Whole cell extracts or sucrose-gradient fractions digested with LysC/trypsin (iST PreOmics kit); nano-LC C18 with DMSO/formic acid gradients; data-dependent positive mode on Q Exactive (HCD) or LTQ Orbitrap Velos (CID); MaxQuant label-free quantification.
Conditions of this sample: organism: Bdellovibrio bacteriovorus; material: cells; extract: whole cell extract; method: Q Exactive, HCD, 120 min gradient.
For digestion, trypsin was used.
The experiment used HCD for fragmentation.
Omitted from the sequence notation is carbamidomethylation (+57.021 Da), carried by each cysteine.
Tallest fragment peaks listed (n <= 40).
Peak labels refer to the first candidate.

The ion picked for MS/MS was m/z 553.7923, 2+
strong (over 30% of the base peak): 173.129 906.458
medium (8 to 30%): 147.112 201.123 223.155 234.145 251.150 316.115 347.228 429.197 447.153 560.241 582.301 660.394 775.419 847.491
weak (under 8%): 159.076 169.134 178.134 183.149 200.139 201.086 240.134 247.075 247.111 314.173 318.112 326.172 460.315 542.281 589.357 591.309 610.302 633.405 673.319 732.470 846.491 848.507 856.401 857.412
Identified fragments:
147.112	y1
234.145	y2
347.228	y3
460.315	y4
589.357	y5
660.394	y6
775.419	y7
906.458	y8
201.123	b2
173.129	a2
201.086	internal AE
247.075	internal MD
314.173	internal AEI
316.115	internal DAE
318.112	internal MDA
429.197	internal DAEI
447.153	internal MDAE
ID: SLMDAEIISK 99%
Modifications: none | Chemical formula: C47H83N11O17S | Calculated mass: 1105.5689 Da | Error: +1.0 ppm | Share of listed intensity explained: 69% | Cleavages seen: 8 of 9 | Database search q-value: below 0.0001 | Protein match: Survival protein SurA (B9G79_00075, A0A1Z3NCZ6) | Neutral mass: 1105.570 Da | Residues whose order the peaks leave open: S1-L2